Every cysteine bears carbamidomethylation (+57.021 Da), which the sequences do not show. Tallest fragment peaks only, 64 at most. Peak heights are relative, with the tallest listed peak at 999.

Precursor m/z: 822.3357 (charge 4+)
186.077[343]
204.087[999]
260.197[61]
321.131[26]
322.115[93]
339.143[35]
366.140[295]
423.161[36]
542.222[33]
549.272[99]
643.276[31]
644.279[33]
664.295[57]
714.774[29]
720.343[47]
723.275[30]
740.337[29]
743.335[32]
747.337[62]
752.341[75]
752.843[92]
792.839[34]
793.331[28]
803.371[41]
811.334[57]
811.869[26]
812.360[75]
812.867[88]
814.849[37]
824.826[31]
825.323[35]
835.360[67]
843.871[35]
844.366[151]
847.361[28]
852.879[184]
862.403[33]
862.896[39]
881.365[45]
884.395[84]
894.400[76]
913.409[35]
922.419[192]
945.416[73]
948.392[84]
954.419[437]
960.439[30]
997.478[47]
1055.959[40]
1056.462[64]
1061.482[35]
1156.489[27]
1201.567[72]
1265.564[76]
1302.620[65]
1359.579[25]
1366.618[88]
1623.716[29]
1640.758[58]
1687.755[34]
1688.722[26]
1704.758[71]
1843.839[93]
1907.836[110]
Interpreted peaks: 260.197 = y2, 549.272 = y4, 664.295 = y5, 811.334 = y6, 948.392 = y7, 1061.482 = y8, 1265.564 = y10, 1366.618 = y11, 752.341 = y12 2+, 339.143 = b3, 644.279 = b6, 1156.489 = b10, 723.275 = b12 2+, 747.337 = y6-CH4SO, 793.331 = y6-H2O, 884.395 = y7-CH4SO, 997.478 = y8-CH4SO, 1201.567 = y10-CH4SO, 1302.620 = y11-CH4SO, 720.343 = y12-CH4SO 2+, 743.335 = y12-H2O 2+, 321.131 = b3-H2O, 322.115 = b3-NH3, 423.161 = b4-NH3, 740.337 = b7-NH3, 714.774 = b12-NH3 2+, 186.077 = HexNAc-H2O, 204.087 = HexNAc, 366.140 = HexHexNAc, 852.879 = Y0 2+, 954.419 = Y1 2+, 1055.959 = Y2 2+, 1704.758 = Y0, 1907.836 = Y1, 752.843 = y12 2+ iso1, 1056.462 = Y2 2+ iso1
Peptide: SN(+1581.56)HTGFLHM(+15.99)DCEIK
Chance of being right: 90%
Other candidates: n/a
Molecular formula: C131H208N24O69S2
Calculated mass: 3285.2946 Da
Error: +5.8 ppm
Share of listed intensity explained: 73%
Cleavages seen: 9 of 13
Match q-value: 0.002
Protein: Inactive rhomboid protein 2 (RHBDF2, Q6PJF5)
Residues: 583-596
Organism: Homo sapiens
Precursor neutral mass: 3285.314 Da

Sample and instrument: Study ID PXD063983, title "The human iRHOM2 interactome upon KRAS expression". Species: Homo sapiens. The sample: material: cells (anti-HA immunoprecipitate); genotype: HA-iRhom2 wild type; treatment: GFP control; medium: DMEM high glucose with 10% FBS; extract: anti-HA pull-down, on-bead tryptic digest. The proteins underwent trypsin digestion. Instrument: Q Exactive, HCD.